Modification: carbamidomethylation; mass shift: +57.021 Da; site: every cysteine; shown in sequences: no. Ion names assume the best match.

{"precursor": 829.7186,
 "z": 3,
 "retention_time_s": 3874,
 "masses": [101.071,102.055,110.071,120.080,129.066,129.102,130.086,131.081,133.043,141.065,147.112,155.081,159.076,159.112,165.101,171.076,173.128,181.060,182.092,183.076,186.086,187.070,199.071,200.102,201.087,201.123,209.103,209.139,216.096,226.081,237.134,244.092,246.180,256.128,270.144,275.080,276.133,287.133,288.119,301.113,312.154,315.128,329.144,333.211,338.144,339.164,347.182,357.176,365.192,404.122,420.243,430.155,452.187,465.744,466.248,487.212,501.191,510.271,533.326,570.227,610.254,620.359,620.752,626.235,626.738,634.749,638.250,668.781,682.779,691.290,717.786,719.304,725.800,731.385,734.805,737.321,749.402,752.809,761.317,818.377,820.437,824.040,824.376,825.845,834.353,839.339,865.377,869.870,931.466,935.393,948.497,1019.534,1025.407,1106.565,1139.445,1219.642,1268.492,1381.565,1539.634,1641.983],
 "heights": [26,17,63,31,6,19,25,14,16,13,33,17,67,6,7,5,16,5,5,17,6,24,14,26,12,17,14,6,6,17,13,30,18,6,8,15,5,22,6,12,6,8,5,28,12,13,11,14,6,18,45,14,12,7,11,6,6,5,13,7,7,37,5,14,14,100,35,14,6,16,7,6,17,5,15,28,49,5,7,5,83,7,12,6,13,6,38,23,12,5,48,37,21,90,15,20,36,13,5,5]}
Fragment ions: 147.112 -> y1, 246.180 -> y2, 333.211 -> y3, 420.243 -> y4, 533.326 -> y5, 620.359 -> y6, 749.402 -> y7, 820.437 -> y8, 948.497 -> y9, 1019.534 -> y10, 510.271 -> y10++, 1106.565 -> y11, 1219.642 -> y12, 187.070 -> b2, 301.113 -> b3, 430.155 -> b4, 501.191 -> b5, 638.250 -> b6, 737.321 -> b7, 865.377 -> b8, 1025.407 -> b9, 1139.445 -> b10, 570.227 -> b10++, 1268.492 -> b11, 634.749 -> b11++, 1381.565 -> b12, 691.290 -> b12++, 734.805 -> b13++, 1539.634 -> b14, 834.353 -> b15++, 869.870 -> b16++, 129.102 -> y1-H2O, 130.086 -> y1-NH3, 731.385 -> y7-H2O, 931.466 -> y9-NH3, 465.744 -> y9-H2O++, 719.304 -> b7-H2O, 626.235 -> b11-NH3++, 682.779 -> b12-NH3++, 725.800 -> b13-H2O++, 761.317 -> b14-H2O++, 825.845 -> b15-NH3++, 159.076 -> a2, 610.254 -> a6, 824.040 -> prec-NH3+++, 173.128 -> int(LS-CO), 183.076 -> int(EA-H2O), 186.086 -> int(AN), 200.102 -> int(AQ), 201.087 -> int(EA), 201.123 -> int(LS), 209.103 -> int(AH), 209.139 -> int(HV-CO), 216.096 -> int(NE-CO), 226.081 -> int(NE-H2O), 237.134 -> int(HV), 244.092 -> int(NE), 275.080 -> int(CN), 287.133 -> int(SAQ), 288.119 -> int(AES), 315.128 -> int(ANE), 329.144 -> int(QAE), 338.144 -> int(EAH), 339.164 -> int(NEL-H2O), 357.176 -> int(NEL), 365.192 -> int(HVQ), 404.122 -> int(CNE), 452.187 -> int(NEAH), 101.071 -> Q immonium, 102.055 -> E immonium, 110.071 -> H immonium, 133.043 -> C(cam) immonium, 626.738 -> b11-NH3++ iso1, 824.376 -> prec-NH3+++ iso1
Proposed peptides:
* DANEAHVQCNELSAQAESLSSVK - 99%
Modified residues: only the fixed ones
Chemical formula: C100H163N31O41S
Calculated monoisotopic mass: 2486.1343 Da
Precursor mass error: -0.2 ppm
Cleavages seen: 21 of 22
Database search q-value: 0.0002
Order not fixed by the main ion series: D1-A2

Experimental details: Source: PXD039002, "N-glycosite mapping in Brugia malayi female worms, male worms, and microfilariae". Biological source: Brugia malayi. The digest was prepared with trypsin. Fragmentation was carried out by HCD, with Q Exactive as the instrument.